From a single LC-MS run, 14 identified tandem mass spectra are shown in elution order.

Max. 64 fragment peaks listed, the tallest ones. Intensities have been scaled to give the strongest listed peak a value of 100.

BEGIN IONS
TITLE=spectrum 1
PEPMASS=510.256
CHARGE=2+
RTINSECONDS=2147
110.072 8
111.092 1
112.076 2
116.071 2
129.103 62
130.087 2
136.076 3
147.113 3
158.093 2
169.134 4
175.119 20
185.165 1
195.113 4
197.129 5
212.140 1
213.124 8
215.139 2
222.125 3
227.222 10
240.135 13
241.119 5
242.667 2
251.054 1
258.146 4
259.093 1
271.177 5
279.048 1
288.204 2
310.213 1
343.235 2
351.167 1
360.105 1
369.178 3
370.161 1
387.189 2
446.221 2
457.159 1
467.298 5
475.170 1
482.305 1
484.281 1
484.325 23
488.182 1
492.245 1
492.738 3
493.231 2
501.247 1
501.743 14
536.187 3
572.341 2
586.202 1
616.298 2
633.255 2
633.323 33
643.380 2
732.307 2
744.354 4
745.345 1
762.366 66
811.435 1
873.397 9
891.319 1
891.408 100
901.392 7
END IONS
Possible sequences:
  KEEC[+45.9877]PVIR - 0.90
Annotated peaks: 158.093: y1-NH3, 169.134: PV-CO internal, 175.119: y1, 197.129: PV internal, 240.135: b2-H2O, 241.119: b2-NH3, 242.667: y4²⁺, 251.054: EC[+45.9877]-CO internal, 258.146: b2, 259.093: EE internal, 271.177: y2-NH3, 279.048: EC[+45.9877] internal, 288.204: y2, 310.213: PVI internal, 369.178: b3-H2O, 370.161: b3-NH3, 387.189: b3, 467.298: y4-NH3, 475.170: EC[+45.9877]PV internal, 484.325: y4, 501.247: parent-H2O²⁺, 501.743: parent-NH3²⁺, 536.187: b4, 616.298: y5-NH3, 633.323: y5, 732.307: b6, 744.354: y6-H2O, 745.345: y6-NH3, 762.366: y6, 873.397: y7-H2O, 891.408: y7

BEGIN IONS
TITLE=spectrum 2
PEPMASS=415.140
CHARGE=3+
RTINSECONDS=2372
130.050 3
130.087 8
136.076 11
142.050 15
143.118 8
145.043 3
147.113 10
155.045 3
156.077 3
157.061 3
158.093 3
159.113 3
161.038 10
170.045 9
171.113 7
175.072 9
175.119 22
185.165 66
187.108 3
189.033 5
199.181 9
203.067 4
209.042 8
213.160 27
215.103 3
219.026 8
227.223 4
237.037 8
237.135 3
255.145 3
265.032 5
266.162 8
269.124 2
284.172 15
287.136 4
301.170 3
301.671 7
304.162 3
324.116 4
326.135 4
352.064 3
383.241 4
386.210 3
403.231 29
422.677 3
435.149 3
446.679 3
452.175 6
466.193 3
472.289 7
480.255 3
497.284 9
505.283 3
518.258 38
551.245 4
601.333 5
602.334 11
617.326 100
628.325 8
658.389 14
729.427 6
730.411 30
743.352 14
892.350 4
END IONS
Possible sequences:
  C[+45.9877]DSC[+45.9877]DMNVHK - 0.90
Annotated peaks: 130.087: y1-NH3, 147.113: y1, 237.037: a2, 265.032: b2, 266.162: y2-H2O, 284.172: y2, 352.064: b3, 383.241: y3, 446.679: y7²⁺, 480.255: y4-NH3, 497.284: y4, 628.325: y5, 743.352: y6, 892.350: y7

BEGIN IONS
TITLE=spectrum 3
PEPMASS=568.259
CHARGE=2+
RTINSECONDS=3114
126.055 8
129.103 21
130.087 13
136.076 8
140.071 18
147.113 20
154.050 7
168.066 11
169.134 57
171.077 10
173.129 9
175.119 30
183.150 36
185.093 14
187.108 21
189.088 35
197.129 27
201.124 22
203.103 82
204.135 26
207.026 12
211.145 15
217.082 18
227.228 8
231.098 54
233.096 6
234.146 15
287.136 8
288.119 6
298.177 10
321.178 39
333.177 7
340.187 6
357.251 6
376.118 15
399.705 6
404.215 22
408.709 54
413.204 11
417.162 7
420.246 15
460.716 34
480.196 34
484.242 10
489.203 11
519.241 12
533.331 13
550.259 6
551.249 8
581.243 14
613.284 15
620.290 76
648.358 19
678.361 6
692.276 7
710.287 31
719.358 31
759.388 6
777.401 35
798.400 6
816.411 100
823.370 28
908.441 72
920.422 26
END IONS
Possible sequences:
  C[+45.9877]GIPVTDAEGK - 0.90
Annotated peaks: 129.103: y1-H2O, 130.087: y1-NH3, 147.113: y1, 187.108: y2-NH3, 204.135: y2, 207.026: b2, 288.119: TDA internal, 298.177: PVT internal, 333.177: y3, 399.705: y8-H2O²⁺, 404.215: y4, 408.709: y8²⁺, 413.204: PVTD internal, 417.162: b4, 484.242: PVTDA internal, 519.241: y5, 613.284: PVTDAE internal, 620.290: y6, 719.358: y7, 798.400: y8-H2O, 816.411: y8

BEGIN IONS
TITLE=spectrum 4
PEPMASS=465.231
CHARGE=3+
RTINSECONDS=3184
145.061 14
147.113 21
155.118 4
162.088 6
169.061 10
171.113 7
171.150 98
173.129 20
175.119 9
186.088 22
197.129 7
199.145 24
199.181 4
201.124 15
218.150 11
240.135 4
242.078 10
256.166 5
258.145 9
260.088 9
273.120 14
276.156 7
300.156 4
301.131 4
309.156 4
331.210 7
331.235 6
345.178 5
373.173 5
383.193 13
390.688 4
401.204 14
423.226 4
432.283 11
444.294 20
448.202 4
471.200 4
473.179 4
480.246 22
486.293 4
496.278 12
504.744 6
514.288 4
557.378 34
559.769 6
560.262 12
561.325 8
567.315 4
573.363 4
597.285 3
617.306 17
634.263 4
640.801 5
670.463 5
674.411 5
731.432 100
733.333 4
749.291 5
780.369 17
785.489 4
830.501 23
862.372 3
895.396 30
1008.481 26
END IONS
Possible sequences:
  LSGQLDYHGFEK - 0.99
Annotated peaks: 147.113: y1, 173.129: a2, 201.124: b2, 240.135: b3-H2O, 258.145: b3, 273.120: SGQ internal, 276.156: y2, 309.156: y5²⁺, 390.688: y6²⁺, 423.226: y3, 448.202: y7²⁺, 471.200: HGFE internal, 473.179: DYHG internal, 480.246: y4, 504.744: y8²⁺, 559.769: b10²⁺, 560.262: y9-NH3²⁺, 597.285: y10²⁺, 617.306: y5, 640.801: y11²⁺, 780.369: y6, 895.396: y7, 1008.481: y8
Further peaks fit a co-eluting peptide: VVGLETIAK (2+), giving 199.145: b2, 218.150: y2, 256.166: b3, 331.235: y3, 432.283: y4, 561.325: y5, 674.411: y6, 731.432: y7, 830.501: y8

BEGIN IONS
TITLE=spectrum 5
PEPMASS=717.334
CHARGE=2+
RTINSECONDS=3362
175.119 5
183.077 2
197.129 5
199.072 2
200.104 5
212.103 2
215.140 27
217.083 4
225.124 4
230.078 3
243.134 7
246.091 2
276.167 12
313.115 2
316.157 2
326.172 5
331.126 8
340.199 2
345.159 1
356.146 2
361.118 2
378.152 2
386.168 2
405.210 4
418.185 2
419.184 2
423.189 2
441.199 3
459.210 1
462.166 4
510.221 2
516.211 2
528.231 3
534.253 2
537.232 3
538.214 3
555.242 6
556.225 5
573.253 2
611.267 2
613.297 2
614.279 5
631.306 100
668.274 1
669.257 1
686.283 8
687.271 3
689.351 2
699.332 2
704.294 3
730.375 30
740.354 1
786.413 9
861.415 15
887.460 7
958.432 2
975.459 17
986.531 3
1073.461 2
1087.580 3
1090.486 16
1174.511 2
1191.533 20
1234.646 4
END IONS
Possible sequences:
  ELTDNMVPEETR - 0.99
Annotated peaks: 175.119: y1, 197.129: VP internal, 199.072: TD-H2O internal, 215.140: a2, 217.083: TD internal, 225.124: b2-H2O, 230.078: DN internal, 243.134: b2, 246.091: NM internal, 276.167: y2, 313.115: TDN-H2O internal, 326.172: b3-H2O, 331.126: TDN internal, 345.159: NMV internal, 356.146: PEE internal, 361.118: DNM internal, 405.210: y3, 441.199: b4-H2O, 459.210: b4, 462.166: TDNM internal, 534.253: y4, 537.232: y9-NH3²⁺, 555.242: b5-H2O, 556.225: b5-NH3, 573.253: b5, 613.297: y5-H2O, 614.279: y5-NH3, 631.306: y5, 686.283: b6-H2O, 687.271: b6-NH3, 704.294: b6, 730.375: y6, 861.415: y7, 958.432: y8-NH3, 975.459: y8, 1073.461: y9-NH3, 1090.486: y9, 1174.511: y10-NH3, 1191.533: y10

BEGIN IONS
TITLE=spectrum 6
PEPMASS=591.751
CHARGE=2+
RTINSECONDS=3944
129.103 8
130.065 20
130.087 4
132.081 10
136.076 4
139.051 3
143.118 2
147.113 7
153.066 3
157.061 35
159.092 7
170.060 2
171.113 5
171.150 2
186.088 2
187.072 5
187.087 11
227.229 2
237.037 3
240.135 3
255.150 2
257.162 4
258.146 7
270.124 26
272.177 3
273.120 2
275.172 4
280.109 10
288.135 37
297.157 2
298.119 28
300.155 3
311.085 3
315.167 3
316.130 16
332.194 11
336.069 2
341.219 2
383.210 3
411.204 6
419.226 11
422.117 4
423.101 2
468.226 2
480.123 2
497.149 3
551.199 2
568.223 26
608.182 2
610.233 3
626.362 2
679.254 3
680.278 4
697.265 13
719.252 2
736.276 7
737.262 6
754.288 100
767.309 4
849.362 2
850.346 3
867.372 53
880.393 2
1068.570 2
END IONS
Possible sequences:
  EWLGEC[+45.9877]SGQK - 0.90
Annotated peaks: 129.103: y1-H2O, 130.087: y1-NH3, 143.118: LG-CO internal, 147.113: y1, 159.092: W immonium, 171.113: LG internal, 186.088: GQ internal, 187.072: GE internal, 237.037: C[+45.9877]S internal, 257.162: y2-H2O, 258.146: y2-NH3, 273.120: SGQ internal, 275.172: y2, 288.135: a2, 298.119: b2-H2O, 300.155: LGE internal, 315.167: y3-NH3, 316.130: b2, 332.194: y3, 336.069: GEC[+45.9877] internal, 411.204: b3-H2O, 419.226: y4, 422.117: C[+45.9877]SGQ internal, 423.101: GEC[+45.9877]S internal, 468.226: b4-H2O, 551.199: y5-NH3, 568.223: y5, 679.254: y6-H2O, 697.265: y6, 736.276: y7-H2O, 737.262: y7-NH3, 754.288: y7, 849.362: y8-H2O, 850.346: y8-NH3, 867.372: y8

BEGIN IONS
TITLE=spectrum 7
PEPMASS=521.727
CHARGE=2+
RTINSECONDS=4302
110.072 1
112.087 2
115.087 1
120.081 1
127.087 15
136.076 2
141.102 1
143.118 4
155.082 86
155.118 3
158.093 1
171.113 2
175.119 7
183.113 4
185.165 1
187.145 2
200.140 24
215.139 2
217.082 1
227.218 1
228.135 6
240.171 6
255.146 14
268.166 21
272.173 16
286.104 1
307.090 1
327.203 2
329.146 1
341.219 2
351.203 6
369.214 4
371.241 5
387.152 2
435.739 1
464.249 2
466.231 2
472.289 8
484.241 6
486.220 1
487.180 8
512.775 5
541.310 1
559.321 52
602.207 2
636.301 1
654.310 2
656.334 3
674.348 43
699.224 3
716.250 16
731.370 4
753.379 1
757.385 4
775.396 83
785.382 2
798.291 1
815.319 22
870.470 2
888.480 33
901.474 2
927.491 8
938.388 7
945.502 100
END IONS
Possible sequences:
  NLVNDYC[+45.9877]R - 0.90
Annotated peaks: 112.087: R-NH3 immonium, 136.076: Y immonium, 158.093: y1-NH3, 175.119: y1, 200.140: a2, 228.135: b2, 307.090: y2-NH3, 327.203: b3, 487.180: y3, 602.207: y4, 699.224: y5-NH3, 716.250: y5, 798.291: y6-NH3, 815.319: y6

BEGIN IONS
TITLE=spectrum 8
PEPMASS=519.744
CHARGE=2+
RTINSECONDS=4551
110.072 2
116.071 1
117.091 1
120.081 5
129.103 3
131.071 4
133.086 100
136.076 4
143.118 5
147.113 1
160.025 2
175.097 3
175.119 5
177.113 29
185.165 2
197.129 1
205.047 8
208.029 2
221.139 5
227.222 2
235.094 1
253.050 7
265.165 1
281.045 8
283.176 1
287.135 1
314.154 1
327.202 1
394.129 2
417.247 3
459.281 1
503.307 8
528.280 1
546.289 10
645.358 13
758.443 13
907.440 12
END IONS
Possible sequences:
  MC[+45.9877]LVEIER - 0.90
Annotated peaks: 175.119: y1, 253.050: a2, 281.045: b2, 287.135: y2-NH3, 394.129: b3, 417.247: y3, 528.280: y4-H2O, 546.289: y4, 645.358: y5, 758.443: y6, 907.440: y7

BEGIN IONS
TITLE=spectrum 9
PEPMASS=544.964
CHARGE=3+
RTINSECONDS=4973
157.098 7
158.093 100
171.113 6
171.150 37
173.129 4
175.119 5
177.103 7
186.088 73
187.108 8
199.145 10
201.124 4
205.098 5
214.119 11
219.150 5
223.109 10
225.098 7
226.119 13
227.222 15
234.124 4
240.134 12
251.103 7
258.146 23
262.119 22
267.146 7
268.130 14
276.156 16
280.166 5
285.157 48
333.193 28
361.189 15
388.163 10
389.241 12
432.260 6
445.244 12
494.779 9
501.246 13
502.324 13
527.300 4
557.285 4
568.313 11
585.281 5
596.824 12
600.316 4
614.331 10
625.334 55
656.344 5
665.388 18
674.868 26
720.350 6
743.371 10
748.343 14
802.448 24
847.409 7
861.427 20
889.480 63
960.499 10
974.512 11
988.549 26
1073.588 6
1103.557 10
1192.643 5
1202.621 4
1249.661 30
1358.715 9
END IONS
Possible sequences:
  NAVVGGFVSHYLLEK - 0.99
Annotated peaks: 157.098: VG internal, 158.093: a2, 171.113: AV internal, 171.150: VV-CO internal, 177.103: GF-CO internal, 186.088: b2, 187.108: VS internal, 199.145: VV internal, 205.098: GF internal, 214.119: VGG internal, 225.098: SH internal, 258.146: y2-H2O, 262.119: GGF internal, 267.146: b3-H2O, 268.130: b3-NH3, 276.156: y2, 285.157: b3, 361.189: VGGF internal, 388.163: SHY internal, 389.241: y3, 445.244: y7²⁺, 494.779: y8²⁺, 501.246: SHYL internal, 502.324: y4, 527.300: HYLL internal, 568.313: y9²⁺, 596.824: y10²⁺, 625.334: y11²⁺, 665.388: y5, 674.868: y12²⁺, 802.448: y6, 889.480: y7, 988.549: y8, 1192.643: y10, 1249.661: y11

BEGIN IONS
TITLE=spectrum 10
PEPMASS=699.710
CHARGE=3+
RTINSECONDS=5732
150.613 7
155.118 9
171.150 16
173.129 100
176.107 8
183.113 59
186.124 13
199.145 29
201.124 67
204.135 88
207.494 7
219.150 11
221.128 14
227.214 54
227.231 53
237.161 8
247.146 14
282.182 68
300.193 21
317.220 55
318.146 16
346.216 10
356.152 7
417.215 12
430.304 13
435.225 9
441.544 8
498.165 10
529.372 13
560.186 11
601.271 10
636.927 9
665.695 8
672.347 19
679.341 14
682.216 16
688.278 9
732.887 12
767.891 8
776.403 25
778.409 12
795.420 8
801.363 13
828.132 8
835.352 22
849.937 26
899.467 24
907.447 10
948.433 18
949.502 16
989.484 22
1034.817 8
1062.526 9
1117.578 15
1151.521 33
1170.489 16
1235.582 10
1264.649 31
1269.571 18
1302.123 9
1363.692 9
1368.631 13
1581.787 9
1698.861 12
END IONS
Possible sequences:
  VTVVFSTVFKDDDDVIIGK - 0.99
Annotated peaks: 171.150: VV-CO internal, 173.129: a2, 183.113: b2-H2O, 186.124: y2-H2O, 199.145: VV internal, 201.124: b2, 204.135: y2, 219.150: VF-CO internal, 247.146: VF internal, 282.182: b3-H2O, 300.193: b3, 317.220: y3, 346.216: VVF internal, 430.304: y4, 435.225: VFST internal, 529.372: y5, 732.887: y13²⁺, 767.891: y14-NH3²⁺, 776.403: y14²⁺, 849.937: y15²⁺, 899.467: y16²⁺, 989.484: y9, 1117.578: y10, 1264.649: y11, 1698.861: y15

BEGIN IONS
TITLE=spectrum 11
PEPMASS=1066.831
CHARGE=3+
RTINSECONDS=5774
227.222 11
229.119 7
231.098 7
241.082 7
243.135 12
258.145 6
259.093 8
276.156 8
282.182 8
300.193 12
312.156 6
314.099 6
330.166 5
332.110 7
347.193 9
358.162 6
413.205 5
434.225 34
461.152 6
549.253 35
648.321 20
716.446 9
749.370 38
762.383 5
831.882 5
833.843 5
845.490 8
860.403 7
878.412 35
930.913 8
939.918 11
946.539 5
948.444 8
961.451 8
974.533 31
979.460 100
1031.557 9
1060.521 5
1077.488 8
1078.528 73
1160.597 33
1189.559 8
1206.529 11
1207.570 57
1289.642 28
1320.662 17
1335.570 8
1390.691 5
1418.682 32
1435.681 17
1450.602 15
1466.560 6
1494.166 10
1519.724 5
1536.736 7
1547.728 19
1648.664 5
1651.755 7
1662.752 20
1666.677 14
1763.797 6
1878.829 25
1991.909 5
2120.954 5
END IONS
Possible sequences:
  LVSLFREEGEEEEDTDLEVTETVDSAEK - 0.99
Annotated peaks: 229.119: DL internal, 231.098: TE internal, 241.082: EE-H2O internal, 243.135: LE internal, 258.145: y2-H2O, 259.093: EE internal, 276.156: y2, 282.182: b3-H2O, 300.193: b3, 314.099: DTD-H2O internal, 330.166: y3-NH3, 332.110: DTD internal, 347.193: y3, 358.162: DLE internal, 434.225: y4, 461.152: EDTD internal, 549.253: y5, 648.321: y6, 716.446: b6, 749.370: y7, 831.882: b14²⁺, 845.490: b7, 860.403: y8-H2O, 878.412: y8, 930.913: b16-H2O²⁺, 939.918: b16²⁺, 946.539: a8, 961.451: y9-H2O, 974.533: b8, 979.460: y9, 1031.557: b9, 1060.521: y10-H2O, 1078.528: y10, 1160.597: b10, 1189.559: y11-H2O, 1207.570: y11, 1289.642: b11, 1320.662: y12, 1390.691: a12, 1418.682: b12, 1435.681: y13, 1519.724: a13, 1536.736: y14, 1547.728: b13, 1651.755: y15, 1662.752: b14, 1763.797: b15, 1878.829: b16, 1991.909: b17, 2120.954: b18

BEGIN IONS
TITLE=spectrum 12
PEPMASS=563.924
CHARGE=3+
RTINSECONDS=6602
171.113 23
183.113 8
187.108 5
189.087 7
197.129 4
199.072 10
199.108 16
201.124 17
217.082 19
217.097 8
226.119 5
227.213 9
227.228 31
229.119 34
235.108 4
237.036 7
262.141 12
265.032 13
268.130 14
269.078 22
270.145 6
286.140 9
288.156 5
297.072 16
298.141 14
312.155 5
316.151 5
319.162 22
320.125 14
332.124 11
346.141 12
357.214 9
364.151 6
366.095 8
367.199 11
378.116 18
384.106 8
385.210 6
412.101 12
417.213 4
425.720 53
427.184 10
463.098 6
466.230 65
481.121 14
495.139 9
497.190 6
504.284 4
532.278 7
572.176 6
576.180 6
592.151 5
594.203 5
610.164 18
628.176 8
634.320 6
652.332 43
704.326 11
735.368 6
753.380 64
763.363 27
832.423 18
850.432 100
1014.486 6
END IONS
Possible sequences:
  IDC[+45.9877]FSEVPTSVFGDK - 0.90
Annotated peaks: 171.113: PT-CO internal, 187.108: SV internal, 189.087: TS internal, 197.129: VP internal, 199.072: SE-H2O internal, 199.108: PT internal, 201.124: a2, 217.082: SE internal, 217.097: FS-H2O internal, 229.119: b2, 235.108: FS internal, 237.036: DC[+45.9877]-CO internal, 262.141: y2, 265.032: DC[+45.9877] internal, 268.130: PTS-H2O internal, 269.078: C[+45.9877]F-CO internal, 270.145: TSV-H2O internal, 286.140: PTS internal, 288.156: TSV internal, 297.072: C[+45.9877]F internal, 298.141: SEV-H2O internal, 316.151: SEV internal, 319.162: y3, 320.125: FGD internal, 346.141: FSE-H2O internal, 364.151: FSE internal, 366.095: C[+45.9877]FS-H2O internal, 378.116: b3, 384.106: C[+45.9877]FS internal, 385.210: VPTS internal, 412.101: DC[+45.9877]F internal, 425.720: y8²⁺, 466.230: y4, 532.278: PTSVF internal, 594.203: b5-H2O, 634.320: y6-H2O, 652.332: y6, 735.368: y7-H2O, 753.380: y7, 832.423: y8-H2O, 850.432: y8

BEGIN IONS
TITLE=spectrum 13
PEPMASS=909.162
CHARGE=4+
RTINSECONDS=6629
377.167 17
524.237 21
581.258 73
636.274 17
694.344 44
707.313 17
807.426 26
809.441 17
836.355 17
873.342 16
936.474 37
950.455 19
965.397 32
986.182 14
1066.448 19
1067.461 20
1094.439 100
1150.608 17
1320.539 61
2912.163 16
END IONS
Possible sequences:
  RNDSYAEEEPEWFSGGPTSQSETIELIGFDDK - 0.90
Annotated peaks: 377.167: y3, 524.237: y4, 581.258: y5, 636.274: b5, 694.344: y6, 707.313: b6, 807.426: y7, 836.355: b7, 936.474: y8, 965.397: b8, 1066.448: a9, 1067.461: a9 13C, 1094.439: b9, 1150.608: y10, 1320.539: b11

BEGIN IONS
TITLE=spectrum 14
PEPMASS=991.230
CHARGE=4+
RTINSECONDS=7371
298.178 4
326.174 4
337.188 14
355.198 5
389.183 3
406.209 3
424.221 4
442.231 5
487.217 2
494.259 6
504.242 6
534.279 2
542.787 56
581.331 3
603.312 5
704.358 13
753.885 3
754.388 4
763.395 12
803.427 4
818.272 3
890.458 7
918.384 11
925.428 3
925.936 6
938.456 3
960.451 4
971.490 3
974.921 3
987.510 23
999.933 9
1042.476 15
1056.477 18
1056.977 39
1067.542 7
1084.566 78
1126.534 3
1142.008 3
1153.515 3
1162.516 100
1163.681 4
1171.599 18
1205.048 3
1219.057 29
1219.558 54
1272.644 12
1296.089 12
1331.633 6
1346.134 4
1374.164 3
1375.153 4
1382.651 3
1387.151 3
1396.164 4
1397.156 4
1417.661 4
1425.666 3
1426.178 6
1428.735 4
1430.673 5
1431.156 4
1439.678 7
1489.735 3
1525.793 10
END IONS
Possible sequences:
  FLLDC[+45.9877]RSSPLARTPPC[+45.9877]C[+45.9877]LPDIPGVTSPPSVTVNNEK - 0.90
Annotated peaks: 298.178: SPL internal, 326.174: LPD internal, 355.198: PGVT internal, 442.231: PGVTS internal, 487.217: y4-NH3, 494.259: y9²⁺, 504.242: y4, 534.279: y10-NH3²⁺, 542.787: y10²⁺, 581.331: PPSVTV internal, 603.312: y5, 704.358: y6, 753.885: b13²⁺, 754.388: y15-H2O²⁺, 763.395: y15²⁺, 803.427: y7, 890.458: y8, 925.428: b16²⁺, 925.936: b16²⁺ 13C, 987.510: y9, 999.933: b17²⁺, 1056.477: b18²⁺, 1056.977: b18²⁺ 13C, 1067.542: y10-NH3, 1084.566: y10, 1153.515: b20-H2O²⁺, 1162.516: b20²⁺, 1171.599: y11, 1219.057: b21²⁺, 1219.558: y23-H2O²⁺, 1272.644: y12, 1296.089: b23²⁺, 1387.151: b25-H2O²⁺, 1396.164: b25²⁺, 1428.735: y14, 1430.673: b26-H2O²⁺, 1431.156: b26-NH3²⁺, 1439.678: b26²⁺, 1489.735: b13-NH3, 1525.793: y15

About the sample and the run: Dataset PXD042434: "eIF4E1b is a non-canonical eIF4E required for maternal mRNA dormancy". The sample was obtained from Danio rerio. The study asks how the germline-specific cap-binding protein eIF4E1b stores and represses maternal mRNAs in zebrafish. Interaction partners were identified by anti-GFP immunoprecipitation with mass spectrometry from oocytes and embryos expressing GFP-tagged eIF4E1b or eIF4E1c, with wild-type lysates as bead controls. TMT proteomics of embryo stages and proteomics of mutant gonads were also performed. Proteolysis was carried out with trypsin. Fragmentation type: HCD.